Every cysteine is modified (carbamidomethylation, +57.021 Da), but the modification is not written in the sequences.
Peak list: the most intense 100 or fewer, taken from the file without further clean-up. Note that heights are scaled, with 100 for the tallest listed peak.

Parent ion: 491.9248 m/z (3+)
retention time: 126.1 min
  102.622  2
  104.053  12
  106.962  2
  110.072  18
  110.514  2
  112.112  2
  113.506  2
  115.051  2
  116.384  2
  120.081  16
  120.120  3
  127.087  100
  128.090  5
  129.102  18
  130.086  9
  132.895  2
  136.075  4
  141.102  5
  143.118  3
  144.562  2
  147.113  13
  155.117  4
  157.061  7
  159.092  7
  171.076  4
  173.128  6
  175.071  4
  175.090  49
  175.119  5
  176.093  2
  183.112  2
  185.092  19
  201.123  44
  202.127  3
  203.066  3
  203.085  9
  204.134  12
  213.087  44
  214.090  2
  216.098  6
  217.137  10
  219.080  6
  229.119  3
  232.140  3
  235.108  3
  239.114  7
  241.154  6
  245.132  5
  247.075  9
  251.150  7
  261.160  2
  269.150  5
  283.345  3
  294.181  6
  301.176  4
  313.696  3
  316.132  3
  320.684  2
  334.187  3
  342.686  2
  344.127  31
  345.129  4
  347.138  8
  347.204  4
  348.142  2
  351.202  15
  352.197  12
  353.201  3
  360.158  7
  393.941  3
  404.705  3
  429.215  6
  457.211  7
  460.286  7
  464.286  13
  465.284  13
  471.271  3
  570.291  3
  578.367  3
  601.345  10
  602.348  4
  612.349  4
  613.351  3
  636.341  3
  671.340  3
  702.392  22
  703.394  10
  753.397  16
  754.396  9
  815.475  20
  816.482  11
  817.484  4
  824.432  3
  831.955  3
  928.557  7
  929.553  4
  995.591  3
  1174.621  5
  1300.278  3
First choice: AMPDMIITHLFGK [0.99]
Chemical formula: C67H108N16O17S2 | Precursor error: +0.4 ppm | Intensity explained: 44% | Backbone bonds with an ion: 10 of 12 | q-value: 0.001 | Specificity: one end was not made by the enzyme | Order not fixed by the main ion series: A1-M2, D4-M5
Fragment matches:
104.05  Imm-M
110.07  Imm-H
120.08  Imm-F
129.10  y1-H2O
130.09  y1-NH3
147.11  y1
175.09  a2
176.09  a2 iso1
203.09  b2
204.13  y2
301.18  y5²⁺
334.19  ITH-H2O internal
344.13  MPD internal
345.13  MPD internal iso1
351.20  y3
352.20  ITH internal
353.20  ITH internal iso1
360.16  DMI internal
457.21  PDMI internal
464.29  y4
465.28  IITH internal
570.29  PDMII internal
601.35  y5
602.35  y5 iso1
636.34  y11²⁺
671.34  PDMIIT internal
702.39  y6
703.39  y6 iso1
815.48  y7
816.48  y7 iso1
817.48  y7 iso2
928.56  y8
929.55  y8 iso1
1174.62  y10

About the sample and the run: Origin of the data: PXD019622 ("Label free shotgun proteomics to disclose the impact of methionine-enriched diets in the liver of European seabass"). Source organism: Dicentrarchus labrax. Sample details: material: liver; time: 85 days of feeding. For digestion, trypsin was used. The experiment used Q Exactive as its mass spectrometer.